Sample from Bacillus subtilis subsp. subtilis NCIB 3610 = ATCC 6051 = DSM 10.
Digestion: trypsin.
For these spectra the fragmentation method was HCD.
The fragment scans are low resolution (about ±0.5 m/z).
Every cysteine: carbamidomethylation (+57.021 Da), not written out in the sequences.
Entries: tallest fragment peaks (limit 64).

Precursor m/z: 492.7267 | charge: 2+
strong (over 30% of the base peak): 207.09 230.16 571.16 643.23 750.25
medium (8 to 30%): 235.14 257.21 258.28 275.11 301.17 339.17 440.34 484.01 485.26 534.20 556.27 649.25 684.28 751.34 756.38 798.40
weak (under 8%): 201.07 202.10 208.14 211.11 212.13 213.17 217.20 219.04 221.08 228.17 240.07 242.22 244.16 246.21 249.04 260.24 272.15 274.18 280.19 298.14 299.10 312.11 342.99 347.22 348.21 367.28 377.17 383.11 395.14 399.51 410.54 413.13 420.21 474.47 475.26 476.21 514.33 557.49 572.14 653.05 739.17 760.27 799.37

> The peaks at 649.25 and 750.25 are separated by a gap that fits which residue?
Delta = 101.00; match: threonine (T) (residue mass 101.05).

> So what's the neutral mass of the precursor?
The expression (m/z − 1.00728) × 2 evaluates to 983.439 Da.

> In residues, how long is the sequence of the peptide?
It has 8 residues.

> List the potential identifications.
SFTDNCLK
How sure: 0.98

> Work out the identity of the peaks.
[(207.09, "a2"), (750.25, "y6"), (484.01, "precursor-H2O²⁺"), (235.14, "b2"), (751.34, "y6 13C"), (534.20, "y4"), (649.25, "y5"), (440.34, "y7-H2O²⁺"), (420.21, "y3"), (260.24, "y2")]

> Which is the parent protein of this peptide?
Aspartate ammonia-lyase (ansB, P26899), residues 385 to 392.